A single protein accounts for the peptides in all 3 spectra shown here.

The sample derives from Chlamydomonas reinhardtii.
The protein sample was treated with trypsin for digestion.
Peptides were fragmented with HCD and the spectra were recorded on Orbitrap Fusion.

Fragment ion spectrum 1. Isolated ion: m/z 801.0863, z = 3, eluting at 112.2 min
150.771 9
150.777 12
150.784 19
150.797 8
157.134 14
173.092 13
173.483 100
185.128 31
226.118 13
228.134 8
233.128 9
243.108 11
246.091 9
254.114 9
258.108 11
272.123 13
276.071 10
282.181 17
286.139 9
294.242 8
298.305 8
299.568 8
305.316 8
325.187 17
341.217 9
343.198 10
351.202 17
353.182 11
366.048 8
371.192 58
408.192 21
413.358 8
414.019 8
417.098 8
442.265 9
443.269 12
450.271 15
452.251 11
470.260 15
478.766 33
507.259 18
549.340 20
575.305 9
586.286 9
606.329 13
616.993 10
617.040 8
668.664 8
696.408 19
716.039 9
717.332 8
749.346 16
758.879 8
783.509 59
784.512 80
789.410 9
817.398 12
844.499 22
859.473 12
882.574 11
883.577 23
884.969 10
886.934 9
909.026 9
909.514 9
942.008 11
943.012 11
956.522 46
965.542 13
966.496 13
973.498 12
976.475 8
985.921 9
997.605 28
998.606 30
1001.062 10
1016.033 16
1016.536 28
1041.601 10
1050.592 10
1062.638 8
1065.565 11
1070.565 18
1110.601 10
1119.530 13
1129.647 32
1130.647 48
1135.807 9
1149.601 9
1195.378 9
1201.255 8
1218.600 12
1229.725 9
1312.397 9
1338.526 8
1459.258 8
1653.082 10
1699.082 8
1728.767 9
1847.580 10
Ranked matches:
* EAAVVYNKEDVLNPYFVVFGK 0.99
Annotation:
| m/z | ion |
|---|---|
| 371.19 | b4 |
| 956.52 | y8 |
| 478.77 | y8(2+) |
| 1016.54 | y17(2+) M+1 |
| 408.19 | internal PYF |
| 549.34 | y5 |
| 696.41 | y6 |
| 507.26 | internal PYFV |
| 1070.57 | y9 |
| 351.20 | y3 |
| 325.19 | internal LNP |
| 1016.03 | y17(2+) |
| 470.26 | b5 |
| 450.27 | y4 |
| 272.12 | b3 |
| 606.33 | internal PYFVV |
| 173.09 | a2 |
| 966.50 | y16(2+) |
| 1119.53 | b10 |
| 1218.60 | b11 |
| 859.47 | y7 |
| 1065.57 | y18(2+) |
| 353.18 | b4-18 |
| 452.25 | b5-18 |
| 343.20 | a4 |
| 884.97 | y15(2+) |
| 341.22 | internal AAVV |
| 254.11 | b3-18 |
| 442.27 | a5 |

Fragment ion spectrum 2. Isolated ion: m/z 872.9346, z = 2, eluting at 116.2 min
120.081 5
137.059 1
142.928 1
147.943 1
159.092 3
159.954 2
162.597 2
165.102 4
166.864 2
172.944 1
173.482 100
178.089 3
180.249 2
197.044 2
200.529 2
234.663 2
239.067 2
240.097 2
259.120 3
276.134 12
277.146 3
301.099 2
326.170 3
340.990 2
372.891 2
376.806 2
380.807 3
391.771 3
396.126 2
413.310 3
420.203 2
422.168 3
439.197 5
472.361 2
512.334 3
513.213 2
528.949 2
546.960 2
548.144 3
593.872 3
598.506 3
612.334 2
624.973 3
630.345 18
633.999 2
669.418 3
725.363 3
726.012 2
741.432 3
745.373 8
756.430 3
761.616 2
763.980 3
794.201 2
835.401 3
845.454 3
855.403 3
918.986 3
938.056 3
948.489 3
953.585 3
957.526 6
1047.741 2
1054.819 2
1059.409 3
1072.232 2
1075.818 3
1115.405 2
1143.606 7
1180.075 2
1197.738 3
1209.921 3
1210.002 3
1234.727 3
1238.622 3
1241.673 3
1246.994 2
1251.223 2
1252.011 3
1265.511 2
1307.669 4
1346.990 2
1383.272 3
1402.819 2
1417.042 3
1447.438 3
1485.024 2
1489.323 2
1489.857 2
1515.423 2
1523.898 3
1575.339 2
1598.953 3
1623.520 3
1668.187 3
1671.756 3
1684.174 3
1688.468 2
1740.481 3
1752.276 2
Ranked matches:
* FQYYWLVDPLDGTK 0.99
Annotation:
| m/z | ion |
|---|---|
| 630.35 | y6 |
| 276.13 | b2 |
| 745.37 | y7 |
| 1143.61 | y10 |
| 957.53 | y9 |
| 439.20 | b3 |
| 120.08 | immonium F |
| 159.09 | immonium W |
| 422.17 | b3-17 |
| 612.33 | y6-18 |

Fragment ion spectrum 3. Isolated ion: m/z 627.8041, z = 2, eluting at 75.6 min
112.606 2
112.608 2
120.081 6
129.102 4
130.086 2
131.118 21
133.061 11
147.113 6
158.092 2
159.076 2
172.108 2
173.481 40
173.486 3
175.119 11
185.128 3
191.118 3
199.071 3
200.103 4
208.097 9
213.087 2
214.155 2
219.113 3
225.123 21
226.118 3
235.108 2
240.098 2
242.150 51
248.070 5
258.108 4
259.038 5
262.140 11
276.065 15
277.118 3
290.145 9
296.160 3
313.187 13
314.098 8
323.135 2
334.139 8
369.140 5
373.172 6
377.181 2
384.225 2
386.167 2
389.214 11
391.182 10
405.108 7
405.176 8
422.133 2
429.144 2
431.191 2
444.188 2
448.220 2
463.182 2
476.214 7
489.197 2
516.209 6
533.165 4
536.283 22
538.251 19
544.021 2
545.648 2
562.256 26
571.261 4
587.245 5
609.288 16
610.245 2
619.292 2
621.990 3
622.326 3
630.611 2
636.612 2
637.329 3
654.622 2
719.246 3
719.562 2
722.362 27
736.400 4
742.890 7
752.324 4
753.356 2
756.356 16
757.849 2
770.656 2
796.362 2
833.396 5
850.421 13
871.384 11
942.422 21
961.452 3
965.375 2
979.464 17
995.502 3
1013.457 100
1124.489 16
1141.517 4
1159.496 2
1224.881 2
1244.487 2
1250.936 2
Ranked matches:
* IQAADFAFEDK 0.99
Annotation:
| m/z | ion |
|---|---|
| 1013.46 | y9 |
| 242.15 | b2 |
| 562.26 | y10-18(2+) |
| 225.12 | b2-17 |
| 942.42 | y8 |
| 538.25 | y4 |
| 609.29 | y5 |
| 1124.49 | y10-17 |
| 756.36 | y6 |
| 313.19 | b3 |
| 871.38 | y7 |
| 262.14 | y2 |
| 391.18 | y3 |
| 405.18 | internal AADF |
| 334.14 | internal ADF |
| 120.08 | immonium F |
| 147.11 | y1 |
| 373.17 | y3-18 |
| 258.11 | internal AAD |
| 200.10 | internal QA |
| 571.26 | y10(2+) |
| 129.10 | y1-18 |
| 1141.52 | y10 |
| 191.12 | internal FA-28 |
| 277.12 | internal FE |
| 219.11 | internal FA |
| 296.16 | b3-17 |
| 463.18 | internal AFED |
| 172.11 | internal QA-28 |
| 384.23 | b4 |
| 214.16 | a2 |
| 386.17 | internal QAAD |
| 130.09 | y1-17 |
| 619.29 | precursor-17(2+) |

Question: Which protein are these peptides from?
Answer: 3'(2'),5'-bisphosphate nucleotidase 1 (CHLRE_08g376100v5, A0A2K3DHQ7).

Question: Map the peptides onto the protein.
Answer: FQYYWLVDPLDGTK (104-117), IQAADFAFEDK (171-181), EAAVVYNKEDVLNPYFVVFGK (276-296).

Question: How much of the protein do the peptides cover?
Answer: 46 of the 306 residues, or 15%.